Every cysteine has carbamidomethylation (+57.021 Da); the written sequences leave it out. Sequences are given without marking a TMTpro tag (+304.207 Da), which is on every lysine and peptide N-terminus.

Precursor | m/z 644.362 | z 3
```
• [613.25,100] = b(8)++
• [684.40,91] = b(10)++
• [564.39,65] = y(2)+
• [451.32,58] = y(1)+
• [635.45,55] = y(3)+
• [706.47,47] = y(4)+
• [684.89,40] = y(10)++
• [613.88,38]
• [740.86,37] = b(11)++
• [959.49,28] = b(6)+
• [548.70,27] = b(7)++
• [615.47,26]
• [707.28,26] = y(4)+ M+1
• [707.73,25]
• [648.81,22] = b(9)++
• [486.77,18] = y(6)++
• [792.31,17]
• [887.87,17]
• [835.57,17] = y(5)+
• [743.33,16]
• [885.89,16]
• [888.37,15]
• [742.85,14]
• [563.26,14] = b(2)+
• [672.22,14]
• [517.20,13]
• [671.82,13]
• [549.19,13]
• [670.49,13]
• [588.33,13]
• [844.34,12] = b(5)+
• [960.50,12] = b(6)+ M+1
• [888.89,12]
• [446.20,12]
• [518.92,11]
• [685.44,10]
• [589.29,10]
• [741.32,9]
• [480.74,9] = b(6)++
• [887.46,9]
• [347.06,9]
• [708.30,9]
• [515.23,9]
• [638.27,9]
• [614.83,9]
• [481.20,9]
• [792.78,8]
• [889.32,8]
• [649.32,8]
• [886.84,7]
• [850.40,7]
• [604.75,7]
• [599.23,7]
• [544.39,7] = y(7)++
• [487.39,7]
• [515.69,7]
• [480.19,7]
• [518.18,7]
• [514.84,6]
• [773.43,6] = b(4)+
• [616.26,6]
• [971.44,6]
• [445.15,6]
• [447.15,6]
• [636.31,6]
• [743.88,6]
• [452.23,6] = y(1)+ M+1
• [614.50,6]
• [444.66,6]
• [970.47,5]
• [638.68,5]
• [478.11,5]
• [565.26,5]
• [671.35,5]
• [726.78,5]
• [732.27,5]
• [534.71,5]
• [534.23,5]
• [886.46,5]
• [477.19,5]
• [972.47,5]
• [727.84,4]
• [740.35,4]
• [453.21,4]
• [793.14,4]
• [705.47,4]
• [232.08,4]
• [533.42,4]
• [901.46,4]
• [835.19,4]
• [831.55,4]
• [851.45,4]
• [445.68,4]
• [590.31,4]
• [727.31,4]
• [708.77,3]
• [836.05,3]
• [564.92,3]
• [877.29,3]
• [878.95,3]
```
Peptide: EEPIADHEAALK - secure, 99%
Calculated mass: 1930.0657 Da
Bond coverage: 9 of 11
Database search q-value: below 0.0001
Taxon: Streptomyces formicae
Neutral mass: 1930.064 Da
Stretches of unproven order: E1-E2, P3-I4

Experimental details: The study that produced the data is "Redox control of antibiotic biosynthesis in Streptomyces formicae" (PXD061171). Source organism: Streptomyces formicae. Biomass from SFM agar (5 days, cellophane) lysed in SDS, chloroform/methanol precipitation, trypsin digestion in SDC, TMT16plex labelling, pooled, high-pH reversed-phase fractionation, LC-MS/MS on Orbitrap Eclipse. Recorded for this sample: material: whole-cell biomass; medium: SFM agar; time: 5 days growth. Digestion of the proteins employed trypsin. Instrument: Orbitrap Eclipse; fragmentation: CID. The fragment scans are low resolution (about ±0.5 m/z).